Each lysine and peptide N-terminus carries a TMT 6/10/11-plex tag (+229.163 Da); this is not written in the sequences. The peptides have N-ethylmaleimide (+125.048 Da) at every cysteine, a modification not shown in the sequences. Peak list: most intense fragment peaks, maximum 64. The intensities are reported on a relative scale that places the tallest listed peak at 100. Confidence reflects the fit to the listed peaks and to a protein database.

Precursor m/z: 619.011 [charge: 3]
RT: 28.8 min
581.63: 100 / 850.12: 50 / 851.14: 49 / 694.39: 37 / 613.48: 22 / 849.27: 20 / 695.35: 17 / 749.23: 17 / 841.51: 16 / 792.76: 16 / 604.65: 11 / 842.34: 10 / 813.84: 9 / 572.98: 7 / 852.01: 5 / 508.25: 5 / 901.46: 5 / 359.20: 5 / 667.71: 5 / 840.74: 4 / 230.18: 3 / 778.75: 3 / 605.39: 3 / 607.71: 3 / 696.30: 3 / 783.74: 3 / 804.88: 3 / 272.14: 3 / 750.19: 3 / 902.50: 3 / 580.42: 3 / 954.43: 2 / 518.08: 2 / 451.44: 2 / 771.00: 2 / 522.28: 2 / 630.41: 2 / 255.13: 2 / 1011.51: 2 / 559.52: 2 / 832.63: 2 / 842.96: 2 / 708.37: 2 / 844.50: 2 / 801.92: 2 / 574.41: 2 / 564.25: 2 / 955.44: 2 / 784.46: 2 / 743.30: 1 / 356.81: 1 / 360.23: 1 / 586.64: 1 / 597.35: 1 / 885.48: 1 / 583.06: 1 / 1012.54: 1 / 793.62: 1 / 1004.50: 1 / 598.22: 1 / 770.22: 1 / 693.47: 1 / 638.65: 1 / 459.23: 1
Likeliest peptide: EYGDFLGNTKPR
Confidence in the match: secure, 99%
PTMs: only the fixed ones
Formula: C78[13C]8H133N19[15N]2O24
Monoisotopic mass: 1854.0041 Da
Protein match: Proton-coupled zinc antiporter SLC30A9, mitochondrial (Slc30a9, Q5IRJ6)
Position in protein: 213-224
Neutral mass: 1854.011 Da
Marked peaks:
272.14	y2
359.20	b1
360.23	b1 M+1
451.44	y6(2+)
522.28	b2
581.63	y8(2+)
604.65	b9-H2O(2+)
667.71	y10(2+)
694.39	b4
695.35	b4 M+1
749.23	y11(2+)
792.76	b10(2+)
841.51	b5
842.34	b5 M+1
901.46	y6
902.50	y6 M+1
954.43	b6
955.44	b6 M+1

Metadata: organism=Mus musculus. The sample was digested using trypsin. How were the spectra acquired? On LTQ Orbitrap Velos, using CID. Fragments were measured at unit resolution, so match them within 0.5 m/z.